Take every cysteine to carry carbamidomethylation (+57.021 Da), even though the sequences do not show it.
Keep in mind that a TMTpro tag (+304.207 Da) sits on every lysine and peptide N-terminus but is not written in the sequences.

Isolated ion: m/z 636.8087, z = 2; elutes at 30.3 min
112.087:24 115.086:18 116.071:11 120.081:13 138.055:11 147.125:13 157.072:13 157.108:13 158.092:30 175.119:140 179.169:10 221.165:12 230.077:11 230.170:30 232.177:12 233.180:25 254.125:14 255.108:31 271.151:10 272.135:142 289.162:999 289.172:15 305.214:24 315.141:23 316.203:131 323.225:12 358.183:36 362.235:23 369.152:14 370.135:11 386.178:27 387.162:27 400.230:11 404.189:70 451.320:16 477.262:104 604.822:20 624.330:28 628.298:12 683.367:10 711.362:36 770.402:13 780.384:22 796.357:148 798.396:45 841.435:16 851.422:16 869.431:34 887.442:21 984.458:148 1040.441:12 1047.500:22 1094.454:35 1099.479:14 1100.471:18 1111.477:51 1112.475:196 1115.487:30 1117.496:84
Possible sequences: {"GDFSSAN[Deamidated]NR": "99%"}
Mods: deamidation on N7
Theoretical neutral mass: 1271.6067 Da
Share of listed intensity explained: 69%
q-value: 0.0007
Organism: Homo sapiens
Precursor neutral mass: 1271.603 Da
Explained peaks:
- 175.119: y1
- 289.162: y2
- 404.189: y3
- 796.357: y7
- 362.235: b1
- 477.262: b2
- 624.330: b3
- 711.362: b4
- 798.396: b5
- 869.431: b6
- 984.458: b7
- 157.108: y1-H2O
- 158.092: y1-NH3
- 271.151: y2-H2O
- 272.135: y2-NH3
- 386.178: y3-H2O
- 387.162: y3-NH3
- 780.384: b5-H2O
- 851.422: b6-H2O
- 683.367: a4
- 770.402: a5
- 841.435: a6
- 628.298: precursor-NH3++
- 230.077: int. N[Deamidated]N
- 112.087: R-NH3 immonium
- 120.081: F immonium
- 305.214: whole tag

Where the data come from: The sample under study is from Homo sapiens. The proteins were cleaved with trypsin. The fragmentation method was HCD, and the measurements were made on Orbitrap Exploris 480.